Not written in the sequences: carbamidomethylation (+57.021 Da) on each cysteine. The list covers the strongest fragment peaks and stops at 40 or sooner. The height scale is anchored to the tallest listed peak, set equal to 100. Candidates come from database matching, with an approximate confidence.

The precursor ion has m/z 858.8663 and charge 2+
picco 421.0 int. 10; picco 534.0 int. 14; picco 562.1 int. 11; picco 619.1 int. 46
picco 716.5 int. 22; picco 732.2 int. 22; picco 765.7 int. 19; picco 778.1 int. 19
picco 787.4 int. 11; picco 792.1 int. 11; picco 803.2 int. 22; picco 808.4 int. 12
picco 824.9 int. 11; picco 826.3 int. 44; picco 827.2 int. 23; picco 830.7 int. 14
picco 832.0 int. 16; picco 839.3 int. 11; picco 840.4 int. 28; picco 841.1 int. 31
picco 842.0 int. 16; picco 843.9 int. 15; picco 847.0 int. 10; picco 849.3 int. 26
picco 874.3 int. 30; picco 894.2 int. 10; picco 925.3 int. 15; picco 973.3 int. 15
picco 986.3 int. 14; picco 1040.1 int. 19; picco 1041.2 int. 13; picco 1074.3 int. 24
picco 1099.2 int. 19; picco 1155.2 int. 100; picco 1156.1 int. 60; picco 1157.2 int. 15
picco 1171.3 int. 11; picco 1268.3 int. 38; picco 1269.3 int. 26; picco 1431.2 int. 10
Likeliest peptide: ADVYIDDFDEEETR
Probability: 0.99
Modified residues: none
Formula: C73H105N17O31
Monoisotopic mass: 1715.7162 Da
Backbone bonds with an ion: 8 of 13
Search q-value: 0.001
Protein: Protease Do-like 5, chloroplastic (KP509_01G112000, A0A8T2VGD5)
Protein positions: 62-75
Organism: Ceratopteris richardii
Peptide ends: one end was not made by the enzyme
Residues whose order the peaks leave open: A1-D2, D9-E10, E11-R14
Fragment annotation: a4 at 421.0 | y4 at 534.0 | b5 at 562.1 | y11 2+ at 716.5 | y12 2+ at 765.7 | y6 at 778.1 | b7 at 792.1 | y7 at 925.3 | y8 at 1040.1 | y8 iso1 at 1041.2 | y9 at 1155.2 | y9 iso1 at 1156.1 | y10 at 1268.3 | y10 iso1 at 1269.3 | y11 at 1431.2

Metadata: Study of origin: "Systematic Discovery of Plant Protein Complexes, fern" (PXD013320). Derived from Ceratopteris richardii. Recorded for this sample: run type: fraction series; material: frond extract; extract: native extract, size exclusion chromatography. The sample was digested using trypsin. What were the spectra measured on? Orbitrap Fusion. The fragment scans are low resolution (about ±0.5 m/z).